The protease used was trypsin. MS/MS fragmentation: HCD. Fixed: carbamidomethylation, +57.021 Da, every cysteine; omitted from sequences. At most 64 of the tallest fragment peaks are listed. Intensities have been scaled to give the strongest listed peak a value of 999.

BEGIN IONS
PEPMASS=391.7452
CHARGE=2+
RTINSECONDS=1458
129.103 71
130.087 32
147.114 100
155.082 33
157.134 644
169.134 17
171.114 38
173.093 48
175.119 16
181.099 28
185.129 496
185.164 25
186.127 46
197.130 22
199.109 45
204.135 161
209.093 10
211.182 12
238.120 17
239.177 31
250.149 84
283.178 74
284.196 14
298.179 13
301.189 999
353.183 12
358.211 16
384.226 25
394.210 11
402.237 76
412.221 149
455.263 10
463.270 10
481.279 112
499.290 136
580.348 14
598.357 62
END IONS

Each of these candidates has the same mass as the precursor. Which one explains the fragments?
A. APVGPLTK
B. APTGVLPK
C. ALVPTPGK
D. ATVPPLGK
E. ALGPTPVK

C: ALVPTPGK. b and y ions matched in the spectrum: 1 for A, 1 for B, 9 for C, 3 for D and 3 for E.

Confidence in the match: secure
Explained peaks: 129.10 -> y1-H2O, 130.09 -> y1-NH3, 147.11 -> y1, 155.08 -> int PG, 157.13 -> a2, 169.13 -> int VP-CO, 171.11 -> int PT-CO, 181.10 -> int PT-H2O, 185.13 -> b2, 197.13 -> int VP, 199.11 -> int PT, 204.14 -> y2, 250.15 -> y5^2, 283.18 -> y3-H2O, 284.20 -> b3, 298.18 -> int VPT, 301.19 -> y3, 353.18 -> int PTPG, 384.23 -> y4-H2O, 402.24 -> y4, 481.28 -> y5-H2O, 499.29 -> y5, 580.35 -> y6-H2O, 598.36 -> y6